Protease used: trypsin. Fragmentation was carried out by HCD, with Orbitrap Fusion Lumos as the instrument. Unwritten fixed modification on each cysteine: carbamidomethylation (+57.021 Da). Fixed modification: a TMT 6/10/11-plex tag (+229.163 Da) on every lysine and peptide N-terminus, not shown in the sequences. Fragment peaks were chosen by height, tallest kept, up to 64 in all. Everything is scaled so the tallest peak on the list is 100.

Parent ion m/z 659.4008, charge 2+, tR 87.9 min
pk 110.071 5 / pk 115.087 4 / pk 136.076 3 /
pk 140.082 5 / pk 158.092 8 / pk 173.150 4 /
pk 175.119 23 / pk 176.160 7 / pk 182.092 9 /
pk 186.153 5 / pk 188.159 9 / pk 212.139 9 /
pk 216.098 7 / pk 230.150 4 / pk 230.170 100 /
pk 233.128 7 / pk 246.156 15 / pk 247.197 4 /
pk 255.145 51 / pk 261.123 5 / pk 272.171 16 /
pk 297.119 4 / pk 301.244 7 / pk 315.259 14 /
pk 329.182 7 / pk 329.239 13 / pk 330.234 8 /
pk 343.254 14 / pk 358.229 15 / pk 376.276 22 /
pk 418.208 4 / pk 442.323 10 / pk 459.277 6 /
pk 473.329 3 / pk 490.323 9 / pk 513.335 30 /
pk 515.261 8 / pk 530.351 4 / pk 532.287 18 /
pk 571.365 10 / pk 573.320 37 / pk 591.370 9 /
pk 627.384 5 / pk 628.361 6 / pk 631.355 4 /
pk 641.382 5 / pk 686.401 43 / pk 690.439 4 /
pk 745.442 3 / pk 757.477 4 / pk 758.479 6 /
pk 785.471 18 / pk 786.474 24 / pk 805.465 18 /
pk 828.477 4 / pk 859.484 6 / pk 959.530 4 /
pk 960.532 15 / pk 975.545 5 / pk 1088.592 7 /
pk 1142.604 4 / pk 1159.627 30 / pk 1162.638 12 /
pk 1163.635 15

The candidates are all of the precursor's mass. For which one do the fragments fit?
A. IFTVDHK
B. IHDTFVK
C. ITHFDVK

IFTVDHK, labeled A.

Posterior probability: 0.99
Marked peaks:
mz,ion
230.170,intact tag
513.335,y2
376.276,y1
805.465,b5
315.259,a1
343.254,b1
490.323,b2
591.370,b3
628.361,y3
975.545,y6
110.071,imm. H
828.477,y5
690.439,b4